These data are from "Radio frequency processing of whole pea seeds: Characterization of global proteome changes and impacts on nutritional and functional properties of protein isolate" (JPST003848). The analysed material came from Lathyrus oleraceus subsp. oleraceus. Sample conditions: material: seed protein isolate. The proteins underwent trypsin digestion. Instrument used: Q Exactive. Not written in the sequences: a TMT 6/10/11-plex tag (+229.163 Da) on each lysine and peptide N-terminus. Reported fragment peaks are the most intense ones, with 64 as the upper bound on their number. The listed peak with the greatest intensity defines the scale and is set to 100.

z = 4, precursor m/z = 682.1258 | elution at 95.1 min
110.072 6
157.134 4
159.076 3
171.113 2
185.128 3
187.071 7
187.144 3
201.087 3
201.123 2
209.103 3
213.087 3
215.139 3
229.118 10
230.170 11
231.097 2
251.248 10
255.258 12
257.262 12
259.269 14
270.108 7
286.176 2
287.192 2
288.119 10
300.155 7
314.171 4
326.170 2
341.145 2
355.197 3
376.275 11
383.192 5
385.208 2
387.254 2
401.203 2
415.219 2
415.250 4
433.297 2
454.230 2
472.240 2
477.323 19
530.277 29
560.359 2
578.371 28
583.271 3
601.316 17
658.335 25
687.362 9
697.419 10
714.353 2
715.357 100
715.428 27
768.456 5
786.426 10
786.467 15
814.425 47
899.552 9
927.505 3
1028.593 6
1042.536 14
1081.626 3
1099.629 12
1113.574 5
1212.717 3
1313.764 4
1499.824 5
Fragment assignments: 376.275 is y1; 477.323 is y2; 578.371 is y3; 715.428 is y4; 786.467 is y5; 899.552 is y6; 1028.593 is y7; 1099.629 is y8; 1212.717 is y9; 1313.764 is y10; 1499.824 is y12; 287.192 is b1; 415.250 is b2; 530.277 is b3; 601.316 is b4; 658.335 is b5; 715.357 is b6; 814.425 is b7; 927.505 is b8; 1042.536 is b9; 1113.574 is b10; 560.359 is y3-H2O; 697.419 is y4-H2O; 768.456 is y5-H2O; 1081.626 is y8-H2O; 387.254 is a2; 687.362 is a6; 786.426 is a7; 157.134 is internal-AI-CO; 159.076 is internal-DA-CO; 171.113 is internal-IG; 185.128 is internal-AI; 187.071 is internal-DA; 187.144 is internal-TI-CO; 201.087 is internal-AE; 201.123 is internal-LD-CO; 209.103 is internal-AH; 213.087 is internal-ET-H2O; 215.139 is internal-TI; 229.118 is internal-LD; 231.097 is internal-ET; 270.108 is internal-GET-H2O; 286.176 is internal-TIA; 288.119 is internal-GET; 300.155 is internal-LDA; 314.171 is internal-IAE; 385.208 is internal-GVLD; 401.203 is internal-IGET; 415.219 is internal-ETIA; 110.072 is imm. H; 230.170 is whole tag
Possible sequences: {"GQDAGGVLDAIGETIAEIAHTTK": "99%"}
Molecular formula: C112[13C]8H199N29[15N]2O40
Error: +1.5 ppm
Explained intensity: 88%
Bonds covered: 21 of 22
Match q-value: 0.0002